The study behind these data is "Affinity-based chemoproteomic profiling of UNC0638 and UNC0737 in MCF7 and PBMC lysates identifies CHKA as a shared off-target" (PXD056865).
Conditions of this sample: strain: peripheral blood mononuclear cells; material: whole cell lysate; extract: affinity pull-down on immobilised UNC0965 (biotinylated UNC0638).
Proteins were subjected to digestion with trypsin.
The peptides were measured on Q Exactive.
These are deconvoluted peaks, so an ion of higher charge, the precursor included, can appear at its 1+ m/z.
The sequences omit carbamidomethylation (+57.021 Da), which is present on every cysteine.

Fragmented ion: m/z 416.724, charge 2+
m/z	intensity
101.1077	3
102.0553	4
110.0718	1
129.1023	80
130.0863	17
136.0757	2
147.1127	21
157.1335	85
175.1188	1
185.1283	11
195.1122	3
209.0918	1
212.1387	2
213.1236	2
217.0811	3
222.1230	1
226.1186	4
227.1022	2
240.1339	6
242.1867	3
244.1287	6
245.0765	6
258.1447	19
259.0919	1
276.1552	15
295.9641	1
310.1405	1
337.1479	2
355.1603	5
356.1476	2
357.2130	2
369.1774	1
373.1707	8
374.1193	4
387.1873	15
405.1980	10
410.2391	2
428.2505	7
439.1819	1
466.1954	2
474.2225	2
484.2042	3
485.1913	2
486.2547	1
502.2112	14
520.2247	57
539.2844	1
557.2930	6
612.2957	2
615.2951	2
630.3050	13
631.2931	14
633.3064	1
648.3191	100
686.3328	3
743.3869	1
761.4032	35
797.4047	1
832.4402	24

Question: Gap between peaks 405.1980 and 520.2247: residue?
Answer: A gap of 115.0267 fits aspartate (D), residue mass 115.0269.

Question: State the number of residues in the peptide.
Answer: The peptide is 7 residues long.

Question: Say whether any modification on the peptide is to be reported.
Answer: No.

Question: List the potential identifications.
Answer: ALKDEEK (prob. 0.99)

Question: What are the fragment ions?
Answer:
147.1127	y(1)
276.1552	y(2)
405.1980	y(3)
520.2247	y(4)
648.3191	y(5)
761.4032	y(6)
185.1283	b(2)
428.2505	b(4)
557.2930	b(5)
686.3328	b(6)
129.1023	y(1)-H2O
130.0863	y(1)-NH3
258.1447	y(2)-H2O
387.1873	y(3)-H2O
502.2112	y(4)-H2O
630.3050	y(5)-H2O
631.2931	y(5)-NH3
743.3869	y(6)-H2O
410.2391	b(4)-H2O
539.2844	b(5)-H2O
157.1335	a(2)
832.4402	prec
217.0811	internal-DE-CO
242.1867	internal-LK
244.1287	internal-KD
245.0765	internal-DE
259.0919	internal-EE
355.1603	internal-KDE-H2O
357.2130	internal-LKD
373.1707	internal-KDE
374.1193	internal-DEE
486.2547	internal-LKDE
101.1077	imm(K)
102.0553	imm(E)

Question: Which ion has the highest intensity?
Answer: The ion y(5) gives the peak at m/z 648.3191; it corresponds to the last 5 residues (KDEEK), charge 1+.

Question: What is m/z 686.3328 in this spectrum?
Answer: The peak at m/z 686.3328 comes from b(6), that is, the first 6 residues (ALKDEE), charge 1+.